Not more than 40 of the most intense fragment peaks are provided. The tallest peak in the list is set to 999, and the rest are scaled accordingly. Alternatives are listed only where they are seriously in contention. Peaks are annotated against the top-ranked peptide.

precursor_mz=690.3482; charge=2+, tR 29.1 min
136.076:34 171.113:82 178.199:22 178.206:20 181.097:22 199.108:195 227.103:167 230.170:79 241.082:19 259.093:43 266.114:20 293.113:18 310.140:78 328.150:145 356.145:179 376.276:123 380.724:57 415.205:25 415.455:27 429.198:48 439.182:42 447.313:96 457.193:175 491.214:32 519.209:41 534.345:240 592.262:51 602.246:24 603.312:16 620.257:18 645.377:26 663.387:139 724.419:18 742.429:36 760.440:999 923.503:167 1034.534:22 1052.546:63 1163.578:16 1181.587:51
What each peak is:
mz,ion
136.076,immonium Y
171.113,a2
181.097,b2-H2O
199.108,b2
227.103,int. PE
230.170,intact tag
241.082,int. EE-H2O
259.093,int. EE
293.113,int. EY
310.140,b3-H2O
328.150,b3
356.145,int. PEE
376.276,y1
380.724,y5^2+
429.198,a4
439.182,b4-H2O
447.313,y2
457.193,b4
519.209,int. PEEY
534.345,y3
592.262,a5
602.246,b5-H2O
620.257,b5
645.377,y4-H2O
663.387,y4
742.429,y5-H2O
760.440,y5
923.503,y6
1034.534,y7-H2O
1052.546,y7
1163.578,y8-H2O
1181.587,y8
Best match: TPEEYPESAK(tmt)
Posterior probability: 99%
Alternatives: -
Elemental formula: C58[13C]4H95N12[15N]O22; Mass error: -0.0 ppm; Matched intensity: 95%; Source protein: N(G),N(G)-dimethylarginine dimethylaminohydrolase 1 (Ddah1, Q9CWS0); Organism: Mus musculus

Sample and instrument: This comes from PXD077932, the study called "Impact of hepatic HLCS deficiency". Source species: Mus musculus. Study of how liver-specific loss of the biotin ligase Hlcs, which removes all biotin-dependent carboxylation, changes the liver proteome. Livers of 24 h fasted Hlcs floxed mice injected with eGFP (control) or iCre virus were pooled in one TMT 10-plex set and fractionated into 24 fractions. Sample details: run type: fraction series; material: liver; genotype: Hlcs floxed; time: 24 h fasted; tmt mix: eGFP-injected control and iCre-injected Hlcs liver knockout; fraction: 21. Digested with trypsin. Instrument = Orbitrap Fusion Lumos; fragmentation = HCD.